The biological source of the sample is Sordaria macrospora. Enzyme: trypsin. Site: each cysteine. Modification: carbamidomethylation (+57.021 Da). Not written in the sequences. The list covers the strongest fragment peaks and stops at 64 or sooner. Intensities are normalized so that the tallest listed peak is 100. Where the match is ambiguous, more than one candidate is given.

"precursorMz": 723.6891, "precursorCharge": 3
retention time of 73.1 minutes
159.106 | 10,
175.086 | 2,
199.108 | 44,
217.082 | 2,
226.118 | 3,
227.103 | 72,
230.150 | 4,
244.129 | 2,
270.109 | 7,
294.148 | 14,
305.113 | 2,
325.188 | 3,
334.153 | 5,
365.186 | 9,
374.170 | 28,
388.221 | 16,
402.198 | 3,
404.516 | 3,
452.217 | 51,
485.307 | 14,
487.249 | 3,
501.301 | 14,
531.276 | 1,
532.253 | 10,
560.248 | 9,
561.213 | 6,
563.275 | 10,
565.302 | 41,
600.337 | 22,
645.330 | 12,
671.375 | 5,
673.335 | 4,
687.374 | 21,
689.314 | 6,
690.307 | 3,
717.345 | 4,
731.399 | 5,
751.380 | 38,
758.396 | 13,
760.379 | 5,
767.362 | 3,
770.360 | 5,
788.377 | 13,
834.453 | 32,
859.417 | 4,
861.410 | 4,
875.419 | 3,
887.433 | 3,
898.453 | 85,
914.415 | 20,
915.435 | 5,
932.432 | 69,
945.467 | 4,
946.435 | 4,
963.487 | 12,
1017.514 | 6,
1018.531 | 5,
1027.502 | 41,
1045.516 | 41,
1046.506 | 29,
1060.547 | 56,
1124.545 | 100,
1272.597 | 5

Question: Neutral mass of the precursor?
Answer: The value is 2168.045 Da, the product of (m/z − 1.00728) and 3.

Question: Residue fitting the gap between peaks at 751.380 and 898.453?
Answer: The residue matching the gap of 147.073 is phenylalanine (F), residue mass 147.068.

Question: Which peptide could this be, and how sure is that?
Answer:
1. ASESADKVSGIPEFWLSAM[+15.9949]K | secure, 99%

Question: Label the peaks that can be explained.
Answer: 199.11 -> int PE-CO | 217.08 -> int SE | 227.10 -> int PE | 230.15 -> y(2)-CH4SO | 244.13 -> int DK | 270.11 -> b(3)-H2O | 294.15 -> y(2) | 334.15 -> int FW | 365.19 -> y(3) | 374.17 -> int PEF | 388.22 -> y(4)-CH4SO | 402.20 -> int SADK | 452.22 -> y(4) | 501.30 -> y(5)-CH4SO | 560.25 -> int PEFW | 561.21 -> b(6) | 563.28 -> b(12)-NH3^2 | 565.30 -> y(5) | 673.34 -> int PEFWL | 689.31 -> b(7) | 751.38 -> y(6) | 760.38 -> a(8) | 770.36 -> b(8)-H2O | 788.38 -> b(8) | 834.45 -> y(7)-CH4SO | 875.42 -> b(9) | 898.45 -> y(7) | 914.42 -> b(10)-H2O | 932.43 -> b(10) | 963.49 -> y(8)-CH4SO | 1027.50 -> y(8) | 1045.52 -> b(11) | 1060.55 -> y(9)-CH4SO | 1124.55 -> y(9)

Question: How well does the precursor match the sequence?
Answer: Computed m/z 723.6893, giving -0.2 ppm error.

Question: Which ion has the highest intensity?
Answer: At m/z 1124.545: y(9), corresponding to the last 9 residues (PEFWLSAMK), charge 1+.

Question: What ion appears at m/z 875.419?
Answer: m/z 875.419 is labelled b(9), which refers to the first 9 residues (ASESADKVS), charge 1+.

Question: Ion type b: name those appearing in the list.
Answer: b6, b7, b8, b9, b10 and b11.